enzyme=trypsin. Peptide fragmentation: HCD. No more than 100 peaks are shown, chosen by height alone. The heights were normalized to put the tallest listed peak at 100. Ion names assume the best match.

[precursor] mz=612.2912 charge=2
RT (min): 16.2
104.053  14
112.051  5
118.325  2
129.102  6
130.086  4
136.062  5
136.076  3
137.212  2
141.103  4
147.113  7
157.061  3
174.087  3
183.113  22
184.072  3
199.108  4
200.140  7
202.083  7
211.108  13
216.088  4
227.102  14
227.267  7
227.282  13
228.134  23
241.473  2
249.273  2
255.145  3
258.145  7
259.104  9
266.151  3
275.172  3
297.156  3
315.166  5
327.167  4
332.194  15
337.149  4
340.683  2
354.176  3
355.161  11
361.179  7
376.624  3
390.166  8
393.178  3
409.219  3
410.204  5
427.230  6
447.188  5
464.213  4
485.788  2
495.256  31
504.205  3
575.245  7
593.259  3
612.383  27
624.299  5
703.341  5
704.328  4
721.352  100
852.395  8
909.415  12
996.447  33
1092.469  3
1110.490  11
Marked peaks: 147.113: y1 +K, 275.172: y2 +Q, 332.194: y3 +G, 495.256: y4 +Y, 624.299: y5 +E, 721.352: y6 +P, 361.179: y6^2+, 852.395: y7 +M, 909.415: y8 +G, 996.447: y9 +S, 1110.490: y10 +N, 228.134: b2 +LN, 315.166: b3 +S, 129.102: y1-H2O, 130.086: y1-NH3, 258.145: y2-NH3, 703.341: y6-H2O, 704.328: y6-NH3, 1092.469: y10-H2O, 211.108: b2-NH3, 297.156: b3-H2O, 354.176: b4-H2O, 355.161: b4-NH3, 200.140: a2, 174.087: internal NS-CO, 184.072: internal NS-H2O, 199.108: internal PE-CO, 202.083: internal NS, 227.102: internal PE, 259.104: internal NSG, 390.166: internal PEY, 447.188: internal PEYG, 575.245: internal PEYGQ, 104.053: M immonium, 136.076: Y immonium
Interpretation: LNSGMPEYGQK (0.99)
Chemical formula: C52H82N14O18S; Calculated mass: 1222.5652 Da; Precursor mass error: +2.1 ppm; Intensity explained: 73%; Bond coverage: 10 of 10; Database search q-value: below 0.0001; Measured neutral mass: 1222.568 Da; Residues the ladder does not order: none